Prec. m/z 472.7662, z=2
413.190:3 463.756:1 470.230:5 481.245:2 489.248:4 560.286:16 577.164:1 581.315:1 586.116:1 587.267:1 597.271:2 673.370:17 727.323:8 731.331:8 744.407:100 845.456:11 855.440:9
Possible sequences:
1. VTAIAMNPK 0.99
Theoretical neutral mass: 943.5161 Da; Error: +1.9 ppm; Share of listed intensity explained: 78%; Backbone bonds with an ion: 5 of 8; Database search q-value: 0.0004; Protein match: Stage V sporulation protein D (Sporulation-specific penicillin-binding protein) (spoVD, Q182Z0)
Annotation: 463.756 parent-H2O++; 489.248 y4; 560.286 y5; 673.370 y6; 744.407 y7; 845.456 y8

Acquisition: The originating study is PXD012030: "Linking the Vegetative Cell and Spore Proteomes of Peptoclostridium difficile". The biological material was derived from Clostridioides difficile 630. The sample: strain: 630; method: 15N metabolic labelling; ZIC-HILIC fractionation; nanoLC FT-ICR MS/MS. Protease used: trypsin.